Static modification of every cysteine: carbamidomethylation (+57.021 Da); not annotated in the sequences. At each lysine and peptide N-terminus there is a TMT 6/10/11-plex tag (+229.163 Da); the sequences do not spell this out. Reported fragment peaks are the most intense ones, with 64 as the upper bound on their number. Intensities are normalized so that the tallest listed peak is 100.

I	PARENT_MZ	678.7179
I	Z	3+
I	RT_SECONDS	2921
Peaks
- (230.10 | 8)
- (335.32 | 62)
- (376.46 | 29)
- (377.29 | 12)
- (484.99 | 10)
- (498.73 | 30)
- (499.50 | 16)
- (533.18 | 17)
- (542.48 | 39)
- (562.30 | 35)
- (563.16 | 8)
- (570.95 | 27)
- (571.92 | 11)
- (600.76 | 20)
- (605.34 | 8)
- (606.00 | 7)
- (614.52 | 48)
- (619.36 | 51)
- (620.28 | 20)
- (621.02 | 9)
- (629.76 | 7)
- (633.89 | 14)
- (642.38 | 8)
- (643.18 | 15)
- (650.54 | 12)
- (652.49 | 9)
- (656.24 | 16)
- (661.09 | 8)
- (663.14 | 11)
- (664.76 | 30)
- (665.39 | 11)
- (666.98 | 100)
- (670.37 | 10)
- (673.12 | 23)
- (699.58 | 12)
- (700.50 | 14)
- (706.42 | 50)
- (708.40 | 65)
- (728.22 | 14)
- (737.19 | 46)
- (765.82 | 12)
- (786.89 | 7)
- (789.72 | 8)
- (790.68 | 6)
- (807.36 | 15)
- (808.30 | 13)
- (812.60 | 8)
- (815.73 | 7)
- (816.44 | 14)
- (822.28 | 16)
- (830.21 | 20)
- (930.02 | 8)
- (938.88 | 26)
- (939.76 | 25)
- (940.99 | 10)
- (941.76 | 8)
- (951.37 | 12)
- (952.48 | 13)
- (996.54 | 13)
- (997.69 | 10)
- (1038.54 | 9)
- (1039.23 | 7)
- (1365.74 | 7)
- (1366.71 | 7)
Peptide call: ARPDTLLSGSTSGWK
ID confidence: very strong, 99%
Modified residues: only the fixed ones
Calculated monoisotopic mass: 2033.1311 Da
Stretches of unproven order: A1-R2, P3-D4, T5-L7
Peak identities: y2 (562.30); y3 (619.36); y4 (706.42); y5 (807.36); y7 (951.37); y8 (1038.54); y11 (1365.74); y13++ (789.72); b4++ (335.32); b7 (996.54); b7++ (498.73); b8++ (542.48); b9++ (570.95); b10++ (614.52); b11++ (664.76); b12++ (708.40); b13++ (737.19); b14++ (830.21); b10-H2O++ (605.34); b12-H2O++ (699.58); y2 iso1 (563.16); y3 iso1 (620.28); b7 iso1 (997.69); y11 iso1 (1366.71)

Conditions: The study covers Homo sapiens and Mus musculus. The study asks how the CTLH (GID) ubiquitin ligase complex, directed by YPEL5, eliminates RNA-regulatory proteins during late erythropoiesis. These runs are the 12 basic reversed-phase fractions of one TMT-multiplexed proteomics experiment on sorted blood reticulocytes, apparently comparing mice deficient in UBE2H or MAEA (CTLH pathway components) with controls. The protease used was trypsin. The spectra were recorded with CID fragmentation. MS2 resolution: low (0.5 m/z tolerance).